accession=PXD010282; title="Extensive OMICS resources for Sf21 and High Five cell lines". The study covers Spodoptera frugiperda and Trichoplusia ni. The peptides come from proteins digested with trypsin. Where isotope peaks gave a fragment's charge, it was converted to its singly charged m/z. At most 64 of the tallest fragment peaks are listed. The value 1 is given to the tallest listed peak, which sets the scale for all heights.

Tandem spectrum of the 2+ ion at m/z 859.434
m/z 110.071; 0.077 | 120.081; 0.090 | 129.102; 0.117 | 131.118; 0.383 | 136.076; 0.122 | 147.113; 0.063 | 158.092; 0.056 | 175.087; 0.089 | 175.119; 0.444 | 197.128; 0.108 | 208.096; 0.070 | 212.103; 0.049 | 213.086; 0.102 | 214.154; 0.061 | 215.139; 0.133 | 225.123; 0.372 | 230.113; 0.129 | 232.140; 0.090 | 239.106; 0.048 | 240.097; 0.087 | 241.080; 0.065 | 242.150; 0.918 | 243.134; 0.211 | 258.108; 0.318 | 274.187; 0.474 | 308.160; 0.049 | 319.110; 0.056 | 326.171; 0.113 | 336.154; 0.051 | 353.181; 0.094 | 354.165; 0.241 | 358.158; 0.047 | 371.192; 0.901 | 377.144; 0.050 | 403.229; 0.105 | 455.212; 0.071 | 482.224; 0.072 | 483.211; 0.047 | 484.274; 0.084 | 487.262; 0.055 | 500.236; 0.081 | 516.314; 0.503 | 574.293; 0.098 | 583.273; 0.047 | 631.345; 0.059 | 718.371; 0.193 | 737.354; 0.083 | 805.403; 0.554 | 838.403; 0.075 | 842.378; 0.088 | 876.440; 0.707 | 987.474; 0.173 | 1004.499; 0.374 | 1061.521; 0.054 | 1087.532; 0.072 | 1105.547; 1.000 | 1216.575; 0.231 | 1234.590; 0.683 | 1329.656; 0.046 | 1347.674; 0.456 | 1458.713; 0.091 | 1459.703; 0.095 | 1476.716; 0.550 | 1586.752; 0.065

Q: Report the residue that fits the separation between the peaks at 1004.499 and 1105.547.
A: The gap equals 101.048 and corresponds to threonine (T), which has a residue mass of 101.048.

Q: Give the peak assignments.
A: {"175.119": "y1", "274.187": "y2", "403.229": "y3", "516.314": "y4", "631.345": "y5", "718.371": "y6", "805.403": "y7", "876.440": "y8", "1004.499": "y9", "1105.547": "y10", "1234.590": "y11", "1347.674": "y12", "1476.716": "y13", "242.150": "b2", "371.192": "b3", "484.274": "b4", "1087.532": "b10", "158.092": "y1-NH3", "987.474": "y9-NH3", "1216.575": "y11-H2O", "1329.656": "y12-H2O", "1458.713": "y13-H2O", "1586.752": "y14-H2O", "225.123": "b2-NH3", "353.181": "b3-H2O", "354.165": "b3-NH3", "214.154": "a2", "212.103": "TQ-H2O internal", "215.139": "EL-CO internal", "230.113": "TQ internal", "240.097": "QE-H2O internal", "243.134": "EL internal", "258.108": "QE internal", "358.158": "DLE internal", "500.236": "QELE internal"}

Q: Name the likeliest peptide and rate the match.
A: IQELETQASSDLEVR
Estimated probability: 0.99

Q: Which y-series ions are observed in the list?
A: y1, y2, y3, y4, y5, y6, y7, y8, y9, y10, y11, y12 and y13.

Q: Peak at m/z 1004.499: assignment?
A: Peak m/z 1004.499 -> y9: the last 9 residues (QASSDLEVR), charge 1+.

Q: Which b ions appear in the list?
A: b2, b3, b4 and b10.